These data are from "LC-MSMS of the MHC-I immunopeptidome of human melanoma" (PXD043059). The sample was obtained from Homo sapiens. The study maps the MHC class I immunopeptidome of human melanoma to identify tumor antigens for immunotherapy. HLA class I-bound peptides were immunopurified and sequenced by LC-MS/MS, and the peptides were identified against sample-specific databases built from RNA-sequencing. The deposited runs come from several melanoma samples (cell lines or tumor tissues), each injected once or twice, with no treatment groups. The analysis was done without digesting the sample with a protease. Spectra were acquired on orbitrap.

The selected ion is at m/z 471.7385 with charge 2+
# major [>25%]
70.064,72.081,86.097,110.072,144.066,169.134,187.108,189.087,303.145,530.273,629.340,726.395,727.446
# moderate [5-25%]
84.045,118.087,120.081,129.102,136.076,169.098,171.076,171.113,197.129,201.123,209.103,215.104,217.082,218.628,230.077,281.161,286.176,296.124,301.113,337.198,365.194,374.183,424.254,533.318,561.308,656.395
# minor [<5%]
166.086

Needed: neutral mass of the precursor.
941.462 Da [(m/z − 1.00728) × 2].

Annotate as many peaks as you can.
70.064: imm P | 72.081: imm V | 110.072: imm H | 120.081: imm F | 166.086: y1 | 169.134: PV-CO internal | 171.113: VA internal | 189.087: a2 | 197.129: PV internal | 209.103: AH internal | 217.082: b2 | 296.124: b3-H2O | 303.145: y2 | 365.194: GVAH internal | 374.183: y3 | 424.254: PVGVA internal | 530.273: y5 | 629.340: y6 | 726.395: y7

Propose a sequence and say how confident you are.
DTPVGVAHF
Probability: 99%
Also possible: nothing close

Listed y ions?
y1, y2, y3, y5, y6 and y7.